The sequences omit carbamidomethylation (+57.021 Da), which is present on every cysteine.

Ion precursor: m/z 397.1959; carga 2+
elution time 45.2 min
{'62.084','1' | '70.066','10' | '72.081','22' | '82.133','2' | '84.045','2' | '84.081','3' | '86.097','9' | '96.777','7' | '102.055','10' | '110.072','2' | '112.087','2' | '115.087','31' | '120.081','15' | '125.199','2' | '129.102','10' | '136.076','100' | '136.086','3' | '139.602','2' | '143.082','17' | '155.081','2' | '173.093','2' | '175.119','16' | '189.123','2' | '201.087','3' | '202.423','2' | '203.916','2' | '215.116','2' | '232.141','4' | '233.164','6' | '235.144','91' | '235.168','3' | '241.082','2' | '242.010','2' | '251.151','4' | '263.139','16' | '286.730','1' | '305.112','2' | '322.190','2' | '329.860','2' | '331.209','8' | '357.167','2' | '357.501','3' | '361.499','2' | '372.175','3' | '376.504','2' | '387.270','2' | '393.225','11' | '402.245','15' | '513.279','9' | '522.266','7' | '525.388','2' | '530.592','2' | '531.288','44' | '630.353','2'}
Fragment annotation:
175.119	y1+
322.190	y2+
393.225	y3+
522.266	y4+
143.082	b2+
115.087	a2+
84.045	imm E-H2O
102.055	imm E
112.087	imm R-NH3
120.081	imm F
Peptide call: AAEEAFR (98%)
Modified residues: none; Molecular formula: C34H52N10O12; Precursor mass error: +0.8 ppm; Matched intensity: 21%; Source protein: Xaa-Pro dipeptidase (pepQ, Q8X8I1); Taxon: Escherichia coli; Measured neutral mass: 792.377 Da; Order taken from the database: none
Probable co-eluting peptide: YVEAVGR [z=2] - y2+ 232.141, b2+ 263.139, y3+ 331.209, y4+ 402.245, y5+ 531.288, y6+ 630.353

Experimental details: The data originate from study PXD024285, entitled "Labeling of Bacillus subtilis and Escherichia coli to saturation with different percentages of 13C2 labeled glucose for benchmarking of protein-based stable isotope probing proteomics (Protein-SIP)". Species listed for the study: Escherichia coli and Bacillus subtilis subsp. subtilis 6051-HGW. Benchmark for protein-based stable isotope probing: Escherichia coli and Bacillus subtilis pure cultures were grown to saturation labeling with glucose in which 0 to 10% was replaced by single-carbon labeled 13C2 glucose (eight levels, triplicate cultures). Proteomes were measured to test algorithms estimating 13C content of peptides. The sample: strain: K12; material: cells; medium: M9 minimal medium with glucose; treatment: glucose-2-13C labeling; dose: 0% 13C2 glucose (natural abundance). For digestion, trypsin was used. The mass spectrometer used was Q Exactive Plus, with HCD as the fragmentation method.